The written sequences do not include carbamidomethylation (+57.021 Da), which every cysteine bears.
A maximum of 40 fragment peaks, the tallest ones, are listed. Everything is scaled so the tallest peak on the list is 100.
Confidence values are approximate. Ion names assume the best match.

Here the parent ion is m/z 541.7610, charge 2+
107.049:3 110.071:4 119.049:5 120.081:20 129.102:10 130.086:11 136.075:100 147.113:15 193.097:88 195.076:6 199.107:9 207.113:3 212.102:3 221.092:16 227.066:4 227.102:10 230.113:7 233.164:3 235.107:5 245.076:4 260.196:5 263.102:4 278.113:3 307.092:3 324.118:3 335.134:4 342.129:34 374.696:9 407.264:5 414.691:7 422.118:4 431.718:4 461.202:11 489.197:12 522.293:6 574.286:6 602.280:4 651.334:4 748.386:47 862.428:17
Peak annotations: 120.08 = imm(F) | 129.10 = y1-H2O | 130.09 = y1-NH3 | 136.08 = imm(Y) | 147.11 = y1 | 193.10 = a2 | 199.11 = int PE-CO | 212.10 = int NP | 221.09 = b2 | 227.07 = int ED-H2O | 227.10 = int PE | 235.11 = int DF-CO | 245.08 = int ED | 260.20 = y2 | 263.10 = int DF | 278.11 = int YN | 324.12 = int PED-H2O | 335.13 = b3 | 342.13 = int PED | 374.70 = y6^2+ | 407.26 = y3 | 431.72 = y7^2+ | 489.20 = int PEDF | 522.29 = y4 | 602.28 = int PEDFI | 651.33 = y5 | 748.39 = y6 | 862.43 = y7
Candidates:
1. GYNPEDFIK 99%
Mods: none; Precursor mass error: -0.5 ppm; Share of listed intensity explained: 88%; Backbone bonds with an ion: 7 of 8; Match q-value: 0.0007; Species: Brugia malayi; Measured neutral mass: 1081.507 Da; Order taken from the database: G1-Y2

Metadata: The sample was prepared from Brugia malayi. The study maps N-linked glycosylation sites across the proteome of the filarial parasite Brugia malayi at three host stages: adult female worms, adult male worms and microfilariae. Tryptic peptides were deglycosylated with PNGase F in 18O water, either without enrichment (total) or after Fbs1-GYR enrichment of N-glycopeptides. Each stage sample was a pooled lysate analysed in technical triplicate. Experimental condition: material: microfilariae; time: microfilariae; treatment: PNGase F deglycosylation in 18O water; extract: total tryptic peptides (no enrichment). Proteins were cut into peptides with trypsin. Spectra were acquired by HCD fragmentation; the instrument was Q Exactive.